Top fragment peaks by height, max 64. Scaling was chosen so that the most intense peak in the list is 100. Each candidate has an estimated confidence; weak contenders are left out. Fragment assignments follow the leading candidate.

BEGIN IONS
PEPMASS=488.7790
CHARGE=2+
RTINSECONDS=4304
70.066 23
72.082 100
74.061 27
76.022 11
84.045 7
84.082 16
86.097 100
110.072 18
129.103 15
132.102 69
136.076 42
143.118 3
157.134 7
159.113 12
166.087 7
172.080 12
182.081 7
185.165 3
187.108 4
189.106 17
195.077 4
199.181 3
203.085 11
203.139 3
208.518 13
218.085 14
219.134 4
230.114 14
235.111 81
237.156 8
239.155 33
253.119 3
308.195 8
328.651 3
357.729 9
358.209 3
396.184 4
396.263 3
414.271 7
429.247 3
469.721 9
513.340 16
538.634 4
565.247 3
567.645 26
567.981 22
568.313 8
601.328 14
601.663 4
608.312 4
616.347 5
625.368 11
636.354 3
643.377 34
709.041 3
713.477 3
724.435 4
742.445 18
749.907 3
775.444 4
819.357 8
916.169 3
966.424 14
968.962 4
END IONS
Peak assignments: y1 +L at 132.102; y2 +C at 235.111; b2 +TQ at 230.114; b3 +K at 358.209; b4 +A at 429.247; b6 +TL at 643.377; b7 +V at 742.445; b6-H2O at 625.368; b7-H2O at 724.435; a1 at 74.061; internal VC at 203.085; internal KATL at 414.271; V immonium at 72.082; Q-NH3 immonium at 84.045; K-NH3 immonium at 84.082; L/I immonium at 86.097
Hits:
1) TQKATLVCL (high, 99%)
Chemical formula: C42H77N11O13S
Calculated mass: 975.5423 Da
Neutral mass: 975.543 Da
Order not fixed by the main ion series: T1-Q2, T5-L6

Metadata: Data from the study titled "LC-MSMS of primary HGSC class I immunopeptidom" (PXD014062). Organism(s): Homo sapiens. Was there a digestion step? No, the peptides were measured without protease treatment. The instrument was Q Exactive HF.